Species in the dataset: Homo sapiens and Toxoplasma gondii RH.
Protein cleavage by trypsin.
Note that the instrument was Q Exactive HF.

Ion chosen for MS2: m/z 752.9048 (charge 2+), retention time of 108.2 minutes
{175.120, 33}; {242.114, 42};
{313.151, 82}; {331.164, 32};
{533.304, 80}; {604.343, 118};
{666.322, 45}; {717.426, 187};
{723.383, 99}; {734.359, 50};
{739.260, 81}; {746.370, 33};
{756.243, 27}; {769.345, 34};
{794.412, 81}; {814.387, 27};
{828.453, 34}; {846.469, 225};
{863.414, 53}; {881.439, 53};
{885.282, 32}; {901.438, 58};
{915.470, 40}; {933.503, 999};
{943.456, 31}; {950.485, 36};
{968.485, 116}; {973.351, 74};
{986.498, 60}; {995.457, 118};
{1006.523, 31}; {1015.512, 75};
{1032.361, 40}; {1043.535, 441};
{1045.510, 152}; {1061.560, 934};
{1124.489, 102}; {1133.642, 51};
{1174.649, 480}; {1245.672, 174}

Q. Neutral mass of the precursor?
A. First m/z − 1.00728, then × 2: 1503.795 Da.

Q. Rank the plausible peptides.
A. SATALQSELASSALR - near certain, 99%

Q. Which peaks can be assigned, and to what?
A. 175.12 (y1); 242.11 (b3-H2O); 313.15 (b4-H2O); 331.16 (b4); 533.30 (y5); 604.34 (y6); 717.43 (y7); 828.45 (y8-H2O); 846.47 (y8); 933.50 (y9); 1061.56 (y10); 1174.65 (y11); 1245.67 (y12)

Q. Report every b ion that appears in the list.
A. b4.